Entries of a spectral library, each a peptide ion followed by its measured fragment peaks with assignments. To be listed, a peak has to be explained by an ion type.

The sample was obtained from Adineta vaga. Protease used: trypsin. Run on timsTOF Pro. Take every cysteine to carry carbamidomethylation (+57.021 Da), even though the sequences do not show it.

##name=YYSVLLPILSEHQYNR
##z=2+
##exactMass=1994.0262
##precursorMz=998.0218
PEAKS
289.164 -- 0.02 "y2"; 299.140 -- 0.06 "a2"; 300.192 -- 0.03 "SVL internal"; 396.155 -- 0.10 "b3-H2O"; 413.277 -- 0.07 "SVLL internal"
414.166 -- 0.04 "b3"; 485.239 -- 0.03 "a4"; 495.223 -- 0.06 "b4-H2O"; 513.239 -- 0.08 "b4"; 598.326 -- 0.18 "a5"
608.307 -- 0.14 "b5-H2O"; 626.318 -- 0.24 "b5"; 628.825 -- 0.12 "y10(2+)"; 711.407 -- 0.12 "a6"; 717.345 -- 0.04 "y5"
721.389 -- 0.12 "b6-H2O"; 739.405 -- 0.11 "b6"; 933.418 -- 0.07 "y7"; 1046.507 -- 0.02 "y8"; 1256.637 -- 0.59 "y10"
1369.712 -- 0.03 "y11"; 1415.739 -- 0.03 "b12"; 1668.905 -- 0.09 "y14"; 1995.028 -- 1.00 "precursor"
END
Probability correct: 0.99

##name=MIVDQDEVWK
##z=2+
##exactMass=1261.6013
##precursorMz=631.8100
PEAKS
561.298 -- 0.09 "y4"; 676.328 -- 0.10 "y5"; 804.391 -- 0.21 "y6"; 919.416 -- 0.50 "y7"; 1018.484 -- 1.00 "y8"
1131.559 -- 0.08 "y9"
END
Probability correct: 0.99